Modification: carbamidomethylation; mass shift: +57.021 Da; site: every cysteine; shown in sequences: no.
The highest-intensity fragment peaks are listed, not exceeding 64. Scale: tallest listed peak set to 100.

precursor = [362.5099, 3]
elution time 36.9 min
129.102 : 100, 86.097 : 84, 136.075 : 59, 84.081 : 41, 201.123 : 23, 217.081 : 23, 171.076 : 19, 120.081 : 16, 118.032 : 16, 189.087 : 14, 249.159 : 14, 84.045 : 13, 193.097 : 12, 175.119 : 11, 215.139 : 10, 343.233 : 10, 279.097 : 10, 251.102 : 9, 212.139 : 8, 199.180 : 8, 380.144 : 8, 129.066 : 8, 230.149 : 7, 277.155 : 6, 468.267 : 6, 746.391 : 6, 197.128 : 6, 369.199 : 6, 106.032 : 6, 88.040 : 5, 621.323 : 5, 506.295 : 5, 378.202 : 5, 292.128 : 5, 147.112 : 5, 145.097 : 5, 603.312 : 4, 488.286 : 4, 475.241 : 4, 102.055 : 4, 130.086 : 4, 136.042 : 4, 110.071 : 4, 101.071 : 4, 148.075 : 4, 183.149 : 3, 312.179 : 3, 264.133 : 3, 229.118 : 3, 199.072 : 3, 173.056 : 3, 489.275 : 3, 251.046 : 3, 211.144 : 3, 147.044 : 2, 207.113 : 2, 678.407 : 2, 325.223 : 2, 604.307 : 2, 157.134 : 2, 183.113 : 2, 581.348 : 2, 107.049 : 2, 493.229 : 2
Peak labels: 175.119 (y1), 312.179 (y2), 369.199 (y3), 201.123 (b2), 183.113 (b2-H2O), 84.045 (E-H2O immonium), 86.097 (L/I immonium), 102.055 (E immonium), 110.071 (H immonium), 136.075 (Y immonium)
Candidate: SIYHSEGHR 0.80

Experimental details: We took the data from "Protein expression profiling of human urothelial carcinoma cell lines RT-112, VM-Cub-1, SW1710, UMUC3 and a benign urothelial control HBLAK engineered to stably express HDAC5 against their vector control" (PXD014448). Sample: Homo sapiens. Sample details: strain: SW1710; material: cultured cells; genotype: HDAC5 overexpression (lentiviral); health: urothelial carcinoma; medium: DMEM GlutaMAX with 10% fetal calf serum. The proteins had been digested by trypsin. Tandem mass spectra were obtained on Q Exactive by means of HCD fragmentation.